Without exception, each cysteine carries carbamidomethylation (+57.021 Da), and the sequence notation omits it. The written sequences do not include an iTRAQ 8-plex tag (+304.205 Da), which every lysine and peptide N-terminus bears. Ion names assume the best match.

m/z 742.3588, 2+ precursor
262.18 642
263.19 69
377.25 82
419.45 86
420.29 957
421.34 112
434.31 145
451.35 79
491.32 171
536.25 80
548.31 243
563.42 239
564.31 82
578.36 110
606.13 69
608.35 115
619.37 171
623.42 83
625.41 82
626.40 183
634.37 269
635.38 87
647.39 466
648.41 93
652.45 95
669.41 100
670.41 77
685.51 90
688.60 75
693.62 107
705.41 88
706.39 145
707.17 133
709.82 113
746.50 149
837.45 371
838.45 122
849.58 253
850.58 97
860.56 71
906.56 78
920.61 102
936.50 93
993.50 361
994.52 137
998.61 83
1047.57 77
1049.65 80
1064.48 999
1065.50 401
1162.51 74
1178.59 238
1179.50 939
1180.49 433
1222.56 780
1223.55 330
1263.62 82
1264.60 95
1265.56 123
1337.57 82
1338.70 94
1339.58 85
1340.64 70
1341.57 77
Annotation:
y(2)+ +SR: 262.18
y(3)+ +D: 377.25
y(5)+ +SN: 578.36
y(7)+ +VC: 837.45
y(7)++: 419.45
y(8)+ +V: 936.50
y(9)+ +G: 993.50
y(10)+ +A: 1064.48
b(1)+ +D: 420.29
b(3)+ +AG: 548.31
b(4)+ +V: 647.39
b(5)+ +V: 746.50
b(6)+ +C: 906.56
b(9)+ +SND: 1222.56
y(10)-NH3+: 1047.57
a(4)+: 619.37
b(2)+ or y(4)+: 491.32
b(1)+ iso1: 421.34
b(4)+ iso1: 648.41
y(7)+ iso1: 838.45
y(9)+ iso1: 994.52
y(10)+ iso1: 1065.50
b(9)+ iso1: 1223.55
Putative peptide: DAGVVCSNDSR [high]
Modifications: only the fixed ones | Elemental formula: C51[13C]7H98N19[15N]O23S | Theoretical neutral mass: 1482.7040 Da | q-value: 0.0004 | Protein match: Galectin-3-binding protein (Lgals3bp, O70513) | Order taken from the database: S7-N8, S10-R11

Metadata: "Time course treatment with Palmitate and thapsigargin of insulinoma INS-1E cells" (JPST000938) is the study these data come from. Sample from Rattus rattus. Experimental condition: material: INS-1E insulinoma cells; strain: INS-1E. Digested with trypsin. Instrument: LTQ Orbitrap Velos, CID. Fragment masses are of low resolution, good to about 0.5 m/z.